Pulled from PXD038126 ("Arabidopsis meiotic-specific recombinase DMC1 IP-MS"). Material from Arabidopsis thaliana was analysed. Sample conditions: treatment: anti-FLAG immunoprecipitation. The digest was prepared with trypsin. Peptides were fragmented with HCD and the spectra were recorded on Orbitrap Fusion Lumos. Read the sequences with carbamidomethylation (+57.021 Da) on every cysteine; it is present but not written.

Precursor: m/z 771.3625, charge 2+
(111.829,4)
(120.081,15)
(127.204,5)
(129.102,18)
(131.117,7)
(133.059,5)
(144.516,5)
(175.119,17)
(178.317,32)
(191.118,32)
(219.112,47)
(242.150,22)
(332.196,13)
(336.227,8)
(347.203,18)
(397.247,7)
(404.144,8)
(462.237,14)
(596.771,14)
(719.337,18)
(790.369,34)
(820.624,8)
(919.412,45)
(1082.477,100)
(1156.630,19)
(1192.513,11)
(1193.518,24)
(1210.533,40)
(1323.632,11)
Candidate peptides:
1. AFIQYEAQEDATR (confidence 0.99)
Elemental formula: C67H100N18O24 | Calculated mass: 1540.7158 Da | Precursor mass error: -3.5 ppm | Share of listed intensity explained: 77% | Cleavages seen: 8 of 12 | Residues whose order the peaks leave open: A1-F2, Q8-D10, A11-T12
Identified fragments:
- immonium F, 120.081
- y1, 175.119
- a2, 191.118
- b2, 219.112
- internal IQ, 242.150
- b3, 332.196
- y3, 347.203
- y10-H2O(2+), 596.771
- y6, 719.337
- y7, 790.369
- y8, 919.412
- y9, 1082.477
- y10-H2O, 1192.513
- y10-NH3, 1193.518
- y10, 1210.533
- y11, 1323.632